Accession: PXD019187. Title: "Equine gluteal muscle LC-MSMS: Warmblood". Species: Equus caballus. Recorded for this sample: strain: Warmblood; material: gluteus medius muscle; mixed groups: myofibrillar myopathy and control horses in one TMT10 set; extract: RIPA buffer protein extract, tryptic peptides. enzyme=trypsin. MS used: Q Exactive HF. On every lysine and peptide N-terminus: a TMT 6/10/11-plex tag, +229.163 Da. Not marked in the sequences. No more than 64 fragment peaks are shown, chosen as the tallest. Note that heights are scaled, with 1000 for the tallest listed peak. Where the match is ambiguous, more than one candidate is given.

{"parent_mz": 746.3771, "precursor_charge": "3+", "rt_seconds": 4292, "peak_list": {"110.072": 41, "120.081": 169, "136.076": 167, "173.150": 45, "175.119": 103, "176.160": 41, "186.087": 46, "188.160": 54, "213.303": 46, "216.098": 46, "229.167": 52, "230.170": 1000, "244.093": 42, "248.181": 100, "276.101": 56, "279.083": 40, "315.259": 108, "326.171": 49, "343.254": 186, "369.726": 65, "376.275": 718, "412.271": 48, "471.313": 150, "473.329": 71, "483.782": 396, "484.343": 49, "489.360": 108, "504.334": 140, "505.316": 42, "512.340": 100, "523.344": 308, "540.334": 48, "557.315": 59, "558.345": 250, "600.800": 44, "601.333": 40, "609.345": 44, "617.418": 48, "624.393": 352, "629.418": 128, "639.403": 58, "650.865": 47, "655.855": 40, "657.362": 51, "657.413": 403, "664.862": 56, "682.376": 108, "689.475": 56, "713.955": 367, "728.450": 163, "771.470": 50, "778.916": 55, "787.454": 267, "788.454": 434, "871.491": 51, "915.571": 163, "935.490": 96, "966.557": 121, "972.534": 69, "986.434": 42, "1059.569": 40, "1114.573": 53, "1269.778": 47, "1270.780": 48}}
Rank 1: IQSVMM[+15.9949]QDSGQYTFK
Estimated confidence: 98%
Other possibilities: none found
PTMs: oxidation on M6; Monoisotopic mass: 2236.1274 Da; Mass error: -8.0 ppm; Protein match: Titin (TTN, A0A5F5PKC5); Position in protein: 5059-5073; Observed mass: 2236.109 Da
Explained peaks: y1 (376.275), y2 (523.344), y3 (624.393), y4 (787.454), y6 (972.534), y7 (1059.569), b1 (343.254), b2 (471.313), b3 (558.345), b4 (657.413), b5 (788.454), b6 (935.490), b3-H2O (540.334), b4-H2O (639.403), b6-CH4SO (871.491), b8-CH4SO (1114.573), a1 (315.259), a4 (629.418), int(GQ) (186.087), int(QS) (216.098), int(QD) (244.093), int(M[+15.9949]Q) (276.101), int(MM[+15.9949]) (279.083), immonium F (120.081), immonium Y (136.076), cleaved tag (230.170)